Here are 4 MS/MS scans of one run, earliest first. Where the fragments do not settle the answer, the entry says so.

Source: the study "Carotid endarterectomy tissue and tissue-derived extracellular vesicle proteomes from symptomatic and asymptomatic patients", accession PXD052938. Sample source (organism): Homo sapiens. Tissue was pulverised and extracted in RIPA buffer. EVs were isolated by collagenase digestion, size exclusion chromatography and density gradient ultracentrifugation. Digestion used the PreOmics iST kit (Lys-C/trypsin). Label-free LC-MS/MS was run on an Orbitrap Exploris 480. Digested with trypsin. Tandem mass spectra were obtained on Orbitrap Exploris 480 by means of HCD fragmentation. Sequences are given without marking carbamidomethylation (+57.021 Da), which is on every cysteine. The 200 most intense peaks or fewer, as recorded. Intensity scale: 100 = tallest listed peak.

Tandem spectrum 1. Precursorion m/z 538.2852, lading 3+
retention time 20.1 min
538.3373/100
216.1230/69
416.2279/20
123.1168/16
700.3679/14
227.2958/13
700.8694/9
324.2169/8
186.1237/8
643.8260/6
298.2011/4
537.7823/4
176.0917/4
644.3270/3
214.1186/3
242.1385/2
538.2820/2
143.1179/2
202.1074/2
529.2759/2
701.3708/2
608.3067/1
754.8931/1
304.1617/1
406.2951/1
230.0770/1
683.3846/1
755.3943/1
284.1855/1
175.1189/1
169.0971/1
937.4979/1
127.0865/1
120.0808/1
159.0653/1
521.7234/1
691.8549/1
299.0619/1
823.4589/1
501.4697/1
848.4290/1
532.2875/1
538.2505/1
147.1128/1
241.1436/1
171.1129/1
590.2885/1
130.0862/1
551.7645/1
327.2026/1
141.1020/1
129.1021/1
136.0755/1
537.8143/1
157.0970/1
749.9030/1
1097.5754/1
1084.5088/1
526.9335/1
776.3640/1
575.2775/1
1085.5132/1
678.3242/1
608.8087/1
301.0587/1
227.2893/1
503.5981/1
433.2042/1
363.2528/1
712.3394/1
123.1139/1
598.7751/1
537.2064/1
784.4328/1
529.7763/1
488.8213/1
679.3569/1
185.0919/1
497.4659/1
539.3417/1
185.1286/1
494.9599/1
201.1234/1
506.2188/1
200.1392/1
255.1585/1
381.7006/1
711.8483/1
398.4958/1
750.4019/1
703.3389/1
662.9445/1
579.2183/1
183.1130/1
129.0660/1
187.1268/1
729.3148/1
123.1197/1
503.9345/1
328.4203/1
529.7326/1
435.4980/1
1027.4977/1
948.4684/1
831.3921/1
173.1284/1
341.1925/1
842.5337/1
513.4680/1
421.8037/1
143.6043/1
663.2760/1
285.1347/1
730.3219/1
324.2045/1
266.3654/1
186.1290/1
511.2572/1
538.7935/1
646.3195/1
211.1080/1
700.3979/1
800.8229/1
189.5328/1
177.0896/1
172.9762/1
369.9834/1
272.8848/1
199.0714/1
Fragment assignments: [(175.1189, "y1"), (186.1237, "a2"), (187.1268, "a2 isotope"), (214.1186, "b2"), (304.1617, "y2"), (327.2026, "b3"), (433.2042, "y3"), (538.2820, "p(3+)"), (551.7645, "y9(2+)"), (575.2775, "y5"), (608.3067, "y10(2+)"), (608.8087, "y10(2+) isotope"), (643.8260, "y11(2+)"), (644.3270, "y11(2+) isotope"), (691.8549, "y12-17(2+)"), (700.3679, "y12(2+)"), (700.8694, "y12(2+) isotope"), (701.3708, "y12(2+) 2nd isotope"), (703.3389, "y6"), (749.9030, "y13(2+)"), (750.4019, "y13(2+) isotope"), (831.3921, "y7"), (1084.5088, "y9-18"), (1085.5132, "y9-18 isotope")]
Putative peptide: NVIALRDQQAAEER
Confidence: 0.90
Modified residues: none; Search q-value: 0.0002

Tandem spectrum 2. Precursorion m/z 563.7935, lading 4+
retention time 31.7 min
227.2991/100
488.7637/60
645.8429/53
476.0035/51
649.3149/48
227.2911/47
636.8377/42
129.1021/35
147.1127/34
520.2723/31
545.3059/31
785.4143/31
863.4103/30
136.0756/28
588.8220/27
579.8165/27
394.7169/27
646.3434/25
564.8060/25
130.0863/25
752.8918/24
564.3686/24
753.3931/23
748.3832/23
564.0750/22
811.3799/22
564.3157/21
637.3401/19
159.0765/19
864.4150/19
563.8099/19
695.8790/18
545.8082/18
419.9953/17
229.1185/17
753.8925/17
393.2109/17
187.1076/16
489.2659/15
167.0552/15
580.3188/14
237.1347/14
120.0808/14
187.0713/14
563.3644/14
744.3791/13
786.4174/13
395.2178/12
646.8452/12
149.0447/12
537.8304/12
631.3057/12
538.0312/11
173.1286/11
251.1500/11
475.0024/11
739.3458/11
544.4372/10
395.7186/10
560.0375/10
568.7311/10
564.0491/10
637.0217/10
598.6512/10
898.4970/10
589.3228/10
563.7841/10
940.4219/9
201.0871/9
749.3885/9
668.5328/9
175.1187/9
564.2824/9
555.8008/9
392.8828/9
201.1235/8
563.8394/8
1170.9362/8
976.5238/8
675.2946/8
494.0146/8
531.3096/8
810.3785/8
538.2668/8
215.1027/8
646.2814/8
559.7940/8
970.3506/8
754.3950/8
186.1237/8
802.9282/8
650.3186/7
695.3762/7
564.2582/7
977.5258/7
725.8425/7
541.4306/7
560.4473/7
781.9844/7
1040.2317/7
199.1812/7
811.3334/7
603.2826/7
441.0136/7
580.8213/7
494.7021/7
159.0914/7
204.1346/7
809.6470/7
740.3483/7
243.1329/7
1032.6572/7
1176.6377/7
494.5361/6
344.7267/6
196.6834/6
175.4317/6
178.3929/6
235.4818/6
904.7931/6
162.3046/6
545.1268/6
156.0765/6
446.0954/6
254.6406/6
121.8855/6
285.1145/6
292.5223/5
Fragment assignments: [(129.1021, "y1-18"), (130.0863, "y1-17"), (147.1127, "y1"), (175.1187, "b3-18(2+)"), (186.1237, "y2-18"), (187.1076, "y2-17"), (204.1346, "y2"), (392.8828, "b10(3+)"), (488.7637, "b8(2+)"), (489.2659, "b8(2+) isotope"), (520.2723, "y5"), (545.3059, "b9(2+)"), (545.8082, "b9(2+) isotope"), (579.8165, "b10-18(2+)"), (580.3188, "b10-18(2+) isotope"), (580.8213, "b10-18(2+) 2nd isotope"), (588.8220, "b10(2+)"), (589.3228, "b10(2+) isotope"), (631.3057, "y6-18"), (636.8377, "b11-18(2+)"), (637.3401, "b11-18(2+) isotope"), (645.8429, "b11(2+)"), (646.3434, "b11(2+) isotope"), (646.8452, "b11(2+) 2nd isotope"), (649.3149, "y6"), (650.3186, "y6 isotope"), (695.3762, "b12(2+)"), (744.3791, "b13-17(2+)"), (748.3832, "y7"), (749.3885, "y7 isotope"), (752.8918, "b13(2+)"), (753.3931, "b13(2+) isotope"), (753.8925, "b13(2+) 2nd isotope"), (754.3950, "b13(2+) 3rd isotope"), (863.4103, "y8"), (864.4150, "y8 isotope"), (976.5238, "b8"), (977.5258, "b8 isotope"), (1176.6377, "b10")]
Putative peptide: IPRHELTEISNVDVETQSGK
Confidence: 0.99
Modified residues: none; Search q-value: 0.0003

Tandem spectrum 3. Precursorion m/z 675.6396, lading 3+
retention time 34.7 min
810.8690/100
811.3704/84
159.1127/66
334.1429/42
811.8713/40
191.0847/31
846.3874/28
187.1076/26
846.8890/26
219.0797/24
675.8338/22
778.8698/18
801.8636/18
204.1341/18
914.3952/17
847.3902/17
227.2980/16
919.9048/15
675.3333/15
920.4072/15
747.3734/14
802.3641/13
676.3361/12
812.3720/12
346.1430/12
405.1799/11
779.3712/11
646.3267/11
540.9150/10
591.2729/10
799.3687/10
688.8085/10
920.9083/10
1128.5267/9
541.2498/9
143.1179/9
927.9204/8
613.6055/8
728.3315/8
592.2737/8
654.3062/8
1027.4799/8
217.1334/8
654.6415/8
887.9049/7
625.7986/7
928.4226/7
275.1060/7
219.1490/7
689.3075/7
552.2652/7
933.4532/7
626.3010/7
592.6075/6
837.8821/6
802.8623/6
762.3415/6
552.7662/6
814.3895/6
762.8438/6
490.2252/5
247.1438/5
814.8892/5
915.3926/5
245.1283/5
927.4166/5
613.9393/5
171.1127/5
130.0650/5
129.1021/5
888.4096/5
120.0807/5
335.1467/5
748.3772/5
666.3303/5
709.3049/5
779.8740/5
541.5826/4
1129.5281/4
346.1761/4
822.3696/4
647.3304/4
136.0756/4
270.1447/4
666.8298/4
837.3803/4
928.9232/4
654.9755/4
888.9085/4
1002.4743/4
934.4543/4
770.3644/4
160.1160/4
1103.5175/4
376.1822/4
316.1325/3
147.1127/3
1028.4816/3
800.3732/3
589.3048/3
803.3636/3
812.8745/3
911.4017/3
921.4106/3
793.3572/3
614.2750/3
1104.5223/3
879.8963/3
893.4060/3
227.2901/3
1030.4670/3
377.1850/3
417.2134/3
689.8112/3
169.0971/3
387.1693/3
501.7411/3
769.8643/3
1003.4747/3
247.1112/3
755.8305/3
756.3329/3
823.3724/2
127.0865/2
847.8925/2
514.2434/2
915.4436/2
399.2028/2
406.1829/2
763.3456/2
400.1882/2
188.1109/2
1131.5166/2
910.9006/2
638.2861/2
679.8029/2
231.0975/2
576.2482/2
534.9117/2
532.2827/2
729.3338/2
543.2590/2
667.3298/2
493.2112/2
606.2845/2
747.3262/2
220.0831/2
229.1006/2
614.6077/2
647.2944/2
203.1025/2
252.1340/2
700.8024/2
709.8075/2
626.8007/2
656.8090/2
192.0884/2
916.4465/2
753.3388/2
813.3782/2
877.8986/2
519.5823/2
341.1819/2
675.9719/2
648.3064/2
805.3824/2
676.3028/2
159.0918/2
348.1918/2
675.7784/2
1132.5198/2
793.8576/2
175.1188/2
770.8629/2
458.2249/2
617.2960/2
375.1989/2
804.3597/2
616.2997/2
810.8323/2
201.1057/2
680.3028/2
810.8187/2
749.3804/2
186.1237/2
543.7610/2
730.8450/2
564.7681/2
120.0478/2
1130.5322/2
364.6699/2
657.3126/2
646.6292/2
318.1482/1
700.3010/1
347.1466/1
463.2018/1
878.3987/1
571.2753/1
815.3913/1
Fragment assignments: [(120.0807, "Imm-F"), (129.1021, "y1-18"), (143.1179, "a2"), (147.1127, "y1"), (171.1127, "b2"), (186.1237, "y2-18"), (187.1076, "y2-17"), (188.1109, "y2-17 isotope"), (204.1341, "y2"), (341.1819, "b4-64"), (377.1850, "a4"), (387.1693, "b4-18"), (405.1799, "b4"), (406.1829, "b4 isotope"), (654.3062, "p-64(3+)"), (654.6415, "p-64(3+) isotope"), (654.9755, "p-64(3+) 2nd isotope"), (762.3415, "b8"), (763.3456, "b8 isotope"), (801.8636, "y16-18(2+)"), (802.3641, "y16-18(2+) isotope"), (802.8623, "y16-18(2+) 2nd isotope"), (803.3636, "y16-18(2+) 3rd isotope"), (810.8690, "y16(2+)"), (811.3704, "y16(2+) isotope"), (811.8713, "y16(2+) 2nd isotope"), (812.3720, "y16(2+) 3rd isotope")]
Putative peptide: VASM[Oxidation]AQSAPSEAPSCSPFGK
Confidence: 0.80
Runners-up: none of these, 0.20

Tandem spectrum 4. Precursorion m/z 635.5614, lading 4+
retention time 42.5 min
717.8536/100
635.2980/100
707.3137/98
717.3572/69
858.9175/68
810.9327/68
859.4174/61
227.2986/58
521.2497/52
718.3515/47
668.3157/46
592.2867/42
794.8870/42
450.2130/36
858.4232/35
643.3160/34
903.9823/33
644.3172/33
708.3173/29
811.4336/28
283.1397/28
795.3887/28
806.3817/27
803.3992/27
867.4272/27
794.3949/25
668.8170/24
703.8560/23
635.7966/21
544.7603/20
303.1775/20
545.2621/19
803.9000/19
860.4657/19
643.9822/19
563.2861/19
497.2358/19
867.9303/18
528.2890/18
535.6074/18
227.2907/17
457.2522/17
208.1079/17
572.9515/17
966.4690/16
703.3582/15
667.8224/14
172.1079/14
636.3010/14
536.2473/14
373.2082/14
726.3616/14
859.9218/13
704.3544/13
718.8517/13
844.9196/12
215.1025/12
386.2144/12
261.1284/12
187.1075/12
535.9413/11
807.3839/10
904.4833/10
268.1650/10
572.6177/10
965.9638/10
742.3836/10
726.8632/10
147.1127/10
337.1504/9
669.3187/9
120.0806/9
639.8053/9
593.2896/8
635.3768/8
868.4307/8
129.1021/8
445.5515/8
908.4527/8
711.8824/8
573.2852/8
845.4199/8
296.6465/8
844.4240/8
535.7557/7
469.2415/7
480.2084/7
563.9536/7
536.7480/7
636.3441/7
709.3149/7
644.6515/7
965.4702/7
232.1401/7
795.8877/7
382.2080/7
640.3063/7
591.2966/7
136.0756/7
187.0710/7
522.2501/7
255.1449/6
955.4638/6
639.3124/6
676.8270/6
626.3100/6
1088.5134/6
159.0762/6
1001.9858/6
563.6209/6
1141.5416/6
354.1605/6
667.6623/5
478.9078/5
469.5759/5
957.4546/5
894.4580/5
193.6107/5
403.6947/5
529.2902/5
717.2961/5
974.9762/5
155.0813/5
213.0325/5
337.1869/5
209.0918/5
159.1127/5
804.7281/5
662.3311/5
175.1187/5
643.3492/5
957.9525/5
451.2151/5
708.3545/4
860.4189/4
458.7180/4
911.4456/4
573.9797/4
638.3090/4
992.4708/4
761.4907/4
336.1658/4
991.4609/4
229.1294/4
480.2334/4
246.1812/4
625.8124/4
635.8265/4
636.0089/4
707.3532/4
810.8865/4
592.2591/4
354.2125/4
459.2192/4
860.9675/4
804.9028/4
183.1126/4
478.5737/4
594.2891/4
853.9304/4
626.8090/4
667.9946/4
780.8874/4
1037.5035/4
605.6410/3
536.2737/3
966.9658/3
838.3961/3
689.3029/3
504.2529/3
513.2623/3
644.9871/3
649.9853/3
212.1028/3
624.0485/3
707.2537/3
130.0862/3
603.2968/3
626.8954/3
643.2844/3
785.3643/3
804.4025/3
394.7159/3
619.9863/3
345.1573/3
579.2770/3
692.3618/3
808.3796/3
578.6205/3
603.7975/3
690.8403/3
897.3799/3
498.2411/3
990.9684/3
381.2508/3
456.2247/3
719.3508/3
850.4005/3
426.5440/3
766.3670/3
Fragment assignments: [(120.0806, "Imm-F"), (155.0813, "internal PG"), (159.0762, "internal DA-28"), (175.1187, "y1"), (187.0710, "internal DA"), (187.1075, "internal VD-28"), (208.1079, "b2-18"), (209.0918, "b2-17"), (215.1025, "internal VD"), (229.1294, "y5-64(2+)"), (232.1401, "y2"), (261.1284, "y5(2+)"), (283.1397, "internal PGQ"), (296.6465, "y6(2+)"), (303.1775, "y3"), (336.1658, "b3-18"), (337.1504, "b3-17"), (345.1573, "y7-18(2+)"), (354.1605, "y7(2+)"), (382.2080, "internal VPGQ"), (386.2144, "y4-64"), (403.6947, "y8(2+)"), (450.2130, "y4"), (451.2151, "y4 isotope"), (457.2522, "y5-64"), (458.7180, "y9-18(2+)"), (459.2192, "y9-18(2+) isotope"), (480.2334, "internal WHGV"), (497.2358, "internal PGQVD"), (498.2411, "internal PGQVD isotope"), (521.2497, "y5"), (522.2501, "y5 isotope"), (528.2890, "y6-64"), (529.2902, "y6-64 isotope"), (535.7557, "y11-18(2+)"), (536.2473, "y11-17(2+)"), (536.7480, "y11-17(2+) isotope"), (544.7603, "y11(2+)"), (545.2621, "y11(2+) isotope"), (578.6205, "b15(3+)"), (592.2867, "y6"), (593.2896, "y6 isotope"), (594.2891, "y6 2nd isotope"), (639.3124, "b10-18(2+)"), (639.8053, "b10-17(2+)"), (640.3063, "b10-17(2+) isotope"), (643.3160, "y7-64"), (649.9853, "b17(3+)"), (667.8224, "b11-18(2+)"), (668.3157, "b11-17(2+)"), (668.8170, "b11-17(2+) isotope"), (669.3187, "b11-17(2+) 2nd isotope"), (676.8270, "b11(2+)"), (689.3029, "y7-18"), (707.3137, "y7"), (708.3173, "y7 isotope"), (709.3149, "y7 2nd isotope"), (717.3572, "b12-18(2+)"), (717.8536, "b12-17(2+)"), (718.3515, "b12-17(2+) isotope"), (718.8517, "b12-17(2+) 2nd isotope"), (719.3508, "b12-17(2+) 3rd isotope"), (726.3616, "b12(2+)"), (726.8632, "b12(2+) isotope"), (742.3836, "y8-64"), (794.3949, "b14-18(2+)"), (794.8870, "b14-17(2+)"), (795.3887, "b14-17(2+) isotope"), (795.8877, "b14-17(2+) 2nd isotope"), (803.3992, "b14(2+)"), (803.9000, "b14(2+) isotope"), (804.4025, "b14(2+) 2nd isotope"), (804.9028, "b14(2+) 3rd isotope"), (806.3817, "y8"), (807.3839, "y8 isotope"), (858.4232, "b15-18(2+)"), (858.9175, "b15-17(2+)"), (859.4174, "b15-17(2+) isotope"), (859.9218, "b15-17(2+) 2nd isotope"), (860.4189, "b15-17(2+) 3rd isotope"), (867.4272, "b15(2+)"), (867.9303, "b15(2+) isotope"), (868.4307, "b15(2+) 2nd isotope"), (908.4527, "b16-17(2+)"), (955.4638, "b8-17"), (965.4702, "b17-18(2+)"), (965.9638, "b17-17(2+)"), (966.4690, "b17-17(2+) isotope"), (966.9658, "b17-17(2+) 2nd isotope"), (991.4609, "y10"), (992.4708, "y10 isotope"), (1088.5134, "y11"), (1141.5416, "b9-17")]
Putative peptide: QPQFISRDWHGVPGQVDAAM[Oxidation]AGR
Confidence: 0.99
Modified residues: oxidation on M20; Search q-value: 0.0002